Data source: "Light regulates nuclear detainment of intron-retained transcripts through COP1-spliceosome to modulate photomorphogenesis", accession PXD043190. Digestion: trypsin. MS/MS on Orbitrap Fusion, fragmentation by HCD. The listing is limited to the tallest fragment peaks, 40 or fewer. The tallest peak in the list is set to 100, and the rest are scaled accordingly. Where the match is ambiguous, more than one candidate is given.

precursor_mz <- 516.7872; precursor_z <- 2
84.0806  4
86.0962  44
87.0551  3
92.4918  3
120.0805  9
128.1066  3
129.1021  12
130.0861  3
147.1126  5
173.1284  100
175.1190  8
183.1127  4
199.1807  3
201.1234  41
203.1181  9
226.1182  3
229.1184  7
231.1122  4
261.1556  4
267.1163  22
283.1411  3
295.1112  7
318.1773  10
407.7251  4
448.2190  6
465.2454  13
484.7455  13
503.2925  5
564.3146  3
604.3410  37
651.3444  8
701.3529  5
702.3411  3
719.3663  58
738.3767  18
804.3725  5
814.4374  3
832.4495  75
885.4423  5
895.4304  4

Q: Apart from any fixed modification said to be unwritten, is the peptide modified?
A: Modifications to report: none.

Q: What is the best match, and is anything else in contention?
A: SIIDTNTIR
Assignment confidence: confident, 99%
Other candidates: none in contention

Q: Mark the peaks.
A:
| m/z | ion |
|---|---|
| 173.1284 | a2+ |
| 832.4495 | y7+ |
| 719.3663 | y6+ |
| 86.0962 | imm. L/I |
| 201.1234 | b2+ |
| 604.3410 | y5+ |
| 175.1190 | y1+ |
| 229.1184 | int ID |
| 701.3529 | y6-H2O+ |
| 503.2925 | y4+ |
| 407.7251 | y7-H2O++ |
| 183.1127 | b2-H2O+ |
| 87.0551 | imm. N |
| 814.4374 | y7-H2O+ |
| 702.3411 | y6-NH3+ |
Further peaks fit a co-eluting peptide: M(+15.99)FSSVFGNK, 2+, precursor 516.74. Ions: y1+ 147.1126, y2+ 261.1556, b2+ 295.1112, y3+ 318.1773, y4+ 465.2454, y5+ 564.3146, y6+ 651.3444, y7+ 738.3767, y8+ 885.4423